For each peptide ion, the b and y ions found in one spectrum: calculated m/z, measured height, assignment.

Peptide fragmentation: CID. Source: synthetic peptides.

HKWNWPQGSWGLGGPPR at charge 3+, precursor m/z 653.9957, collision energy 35
• 242.137  10 (y(5)++)
• 266.161  46 (b(2))
• 272.172  28 (y(2))
• 298.679  12 (y(6)++)
• 327.190  21 (y(7)++)
• 369.224  164 (y(3))
• 376.685  23 (b(5)++)
• 420.230  34 (y(8)++)
• 425.211  39 (b(6)++)
• 426.246  293 (y(4))
• 452.240  29 (b(3))
• 463.746  47 (y(9)++)
• 483.267  999 (y(5))
• 489.241  199 (b(7)++)
• 492.257  212 (y(10)++)
• 517.751  152 (b(8)++)
• 556.286  51 (y(11)++)
• 561.267  218 (b(9)++)
• 566.283  144 (b(4))
• 596.352  435 (y(6))
• 604.812  935 (y(12)++)
• 653.373  7 (y(7))
• 654.307  4 (b(10)++)
• 682.818  211 (b(11)++)
• 697.852  219 (y(13)++)
• 739.360  555 (b(12)++)
• 752.363  434 (b(5))
• 767.871  253 (b(13)++)
• 796.381  190 (b(14)++)
• 839.452  329 (y(8))
• 844.908  28 (b(15)++)
• 847.913  129 (y(15)++)
• 849.415  27 (b(6))
• 893.434  44 (b(16)++)
• 911.960  518 (y(16)++)
• 926.484  145 (y(9))
• 977.474  59 (b(7))
• 983.506  377 (y(10))
• 1034.495  49 (b(8))
• 1111.564  53 (y(11))
• 1121.528  28 (b(9))
• 1208.617  65 (y(12))
• 1307.607  6 (b(10))
• 1364.628  6 (b(11))

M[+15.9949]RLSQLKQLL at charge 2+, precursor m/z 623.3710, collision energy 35
• 245.186  48 (y(2))
• 304.144  38 (b(2))
• 373.205  89 (b(6)++)
• 373.245  89 (y(3))
• 415.261  5 (y(7)++)
• 417.228  44 (b(3))
• 437.252  81 (b(7)++)
• 501.282  957 (b(8)++)
• 501.340  957 (y(4))
• 504.260  85 (b(4))
• 549.853  57 (y(9)++)
• 557.824  999 (b(9)++)
• 614.424  470 (y(5))
• 632.318  150 (b(5))
• 742.482  22 (y(6))
• 745.403  656 (b(6))
• 829.514  20 (y(7))
• 873.497  796 (b(7))
• 942.598  17 (y(8))
• 1001.556  67 (b(8))
• 1098.699  5 (y(9))
• 1114.640  7 (b(9))

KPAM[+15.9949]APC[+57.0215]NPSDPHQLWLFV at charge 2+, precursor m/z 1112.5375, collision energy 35
• 378.239  1 (y(3))
• 444.228  3 (b(4))
• 492.225  1 (b(9)++)
• 515.265  13 (b(5))
• 535.742  1 (b(10)++)
• 564.318  9 (y(4))
• 593.255  1 (b(11)++)
• 612.317  1 (b(6))
• 621.319  1 (y(10)++)
• 641.781  3 (b(12)++)
• 669.846  2 (y(11)++)
• 677.402  6 (y(5))
• 710.311  11 (b(13)++)
• 772.348  7 (b(7))
• 774.340  50 (b(14)++)
• 805.461  29 (y(6))
• 806.882  7 (y(13)++)
• 830.882  201 (b(15)++)
• 855.409  11 (y(14)++)
• 886.391  63 (b(8))
• 890.927  9 (y(15)++)
• 923.922  385 (b(16)++)
• 942.520  13 (y(7))
• 964.445  19 (y(16)++)
• 983.444  9 (b(9))
• 1039.572  794 (y(8))
• 1048.490  14 (y(18)++)
• 1053.998  638 (b(18)++)
• 1070.476  27 (b(10))
• 1154.599  9 (y(9))
• 1185.503  999 (b(11))
• 1241.631  3 (y(10))
• 1282.555  5 (b(12))
• 1338.684  65 (y(11))
• 1419.614  44 (b(13))
• 1452.727  8 (y(12))
• 1547.673  34 (b(14))
• 1612.758  1 (y(13))
• 1660.757  36 (b(15))
• 1709.810  41 (y(14))
• 1780.848  13 (y(15))
• 1846.836  1 (b(16))
• 1927.883  11 (y(16))
• 1998.920  4 (y(17))

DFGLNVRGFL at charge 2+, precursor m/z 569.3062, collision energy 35
• 263.103  230 (b(2))
• 279.170  25 (y(2))
• 320.124  422 (b(3))
• 336.192  64 (y(3))
• 353.206  10 (y(6)++)
• 409.748  16 (y(7)++)
• 430.225  11 (b(8)++)
• 433.208  316 (b(4))
• 438.259  163 (y(8)++)
• 492.293  344 (y(4))
• 503.759  919 (b(9)++)
• 511.793  84 (y(9)++)
• 547.251  149 (b(5))
• 591.361  260 (y(5))
• 646.320  172 (b(6))
• 705.404  999 (y(6))
• 802.421  213 (b(7))
• 818.488  139 (y(7))
• 859.442  63 (b(8))
• 875.510  885 (y(8))
• 1006.510  278 (b(9))
• 1022.578  1 (y(9))